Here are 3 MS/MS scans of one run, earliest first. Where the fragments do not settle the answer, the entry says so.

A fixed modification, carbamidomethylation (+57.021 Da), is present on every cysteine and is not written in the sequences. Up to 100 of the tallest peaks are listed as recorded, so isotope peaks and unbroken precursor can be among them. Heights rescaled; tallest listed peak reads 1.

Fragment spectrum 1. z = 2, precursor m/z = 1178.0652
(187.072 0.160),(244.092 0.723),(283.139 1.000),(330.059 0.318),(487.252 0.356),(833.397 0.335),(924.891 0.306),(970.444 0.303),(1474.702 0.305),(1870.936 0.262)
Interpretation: DAGIEPGQIGYVNAHGTSTPAGDK [highly likely]
Modified residues: none
Theoretical neutral mass: 2354.1139 Da
Explained intensity: 78%
Precursor neutral mass: 2354.116 Da
Matched peaks: 487.252 y5, 833.397 y9, 970.444 y10, 1474.702 y15, 187.072 b2, 244.092 b3, 283.139 internal-PGQ

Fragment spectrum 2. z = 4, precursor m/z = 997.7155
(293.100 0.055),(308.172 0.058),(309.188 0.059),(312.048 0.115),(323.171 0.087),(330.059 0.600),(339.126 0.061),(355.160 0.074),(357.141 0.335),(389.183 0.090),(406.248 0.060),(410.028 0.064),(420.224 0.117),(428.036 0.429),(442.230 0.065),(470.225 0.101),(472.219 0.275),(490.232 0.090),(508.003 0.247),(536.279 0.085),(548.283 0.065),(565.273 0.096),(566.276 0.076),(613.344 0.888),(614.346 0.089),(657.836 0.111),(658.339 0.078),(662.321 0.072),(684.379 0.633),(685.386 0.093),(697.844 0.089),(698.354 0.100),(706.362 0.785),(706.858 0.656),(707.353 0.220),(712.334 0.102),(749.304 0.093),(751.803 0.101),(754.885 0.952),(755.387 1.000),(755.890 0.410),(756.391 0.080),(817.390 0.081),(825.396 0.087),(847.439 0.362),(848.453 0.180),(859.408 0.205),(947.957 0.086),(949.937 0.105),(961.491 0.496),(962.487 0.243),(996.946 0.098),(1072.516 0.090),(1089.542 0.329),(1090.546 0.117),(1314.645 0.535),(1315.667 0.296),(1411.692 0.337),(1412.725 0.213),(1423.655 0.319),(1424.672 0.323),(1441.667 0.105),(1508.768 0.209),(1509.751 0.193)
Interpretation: GSDPIPGAEQYGRPQAS(+79.97)AQPQYTPPPQQNYAPQAAAR [less likely] or GSDPIPGAEQYGRPQASAQPQYT(+79.97)PPPQQNYAPQAAAR [less likely] or GSDPIPGAEQY(+79.97)GRPQASAQPQYTPPPQQNYAPQAAAR [less likely] or GSDPIPGAEQYGRPQASAQPQY(+79.97)TPPPQQNYAPQAAAR [less likely]
Precursor neutral mass: 3986.833 Da
Matched peaks (first sequence): 613.344 y6, 684.379 y7, 847.439 y8, 961.491 y9, 1089.542 y10, 1314.645 y12, 657.836 y12^2, 1411.692 y13, 706.362 y13^2, 1508.768 y14, 754.885 y14^2, 357.141 b4, 470.225 b5, 1072.516 y10-NH3, 697.844 y13-NH3^2, 339.126 b4-H2O, 1441.667 b27-NH3^2, 442.230 a5, 323.171 internal-PPQ, 355.160 internal-PGAE, 389.183 internal-PQY, 420.224 internal-PPPQ, 490.232 internal-PQYT, 548.283 internal-PPPQQ, 565.273 internal-PPQQN, 614.346 y6 13C, 658.339 y12^2 13C, 685.386 y7 13C, 706.858 y13^2 13C, 755.387 y14^2 13C, 755.890 y14^2 13C2, 756.391 y14^2 13C3, 962.487 y9 13C, 1090.546 y10 13C

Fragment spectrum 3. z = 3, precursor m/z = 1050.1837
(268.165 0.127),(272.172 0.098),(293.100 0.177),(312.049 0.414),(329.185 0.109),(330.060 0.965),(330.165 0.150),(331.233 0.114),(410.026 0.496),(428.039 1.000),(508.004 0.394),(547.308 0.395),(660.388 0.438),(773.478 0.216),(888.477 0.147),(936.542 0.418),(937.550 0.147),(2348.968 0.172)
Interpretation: VSPIGSFQNVDNGPNEEEDALYLISELAK [about even]
Precursor neutral mass: 3147.529 Da
Matched peaks: 331.233 y3, 547.308 y5, 660.388 y6, 773.478 y7, 936.542 y8, 268.165 internal-PIG, 330.165 internal-ISE, 937.550 y8 13C

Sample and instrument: Sample organism: Klebsiella pneumoniae. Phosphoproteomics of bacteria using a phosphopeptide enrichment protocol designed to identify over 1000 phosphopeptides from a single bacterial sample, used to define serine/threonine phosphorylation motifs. Sample conditions: extract: phosphopeptide enrichment. Proteolysis was carried out with trypsin. Acquired on TripleTOF 5600.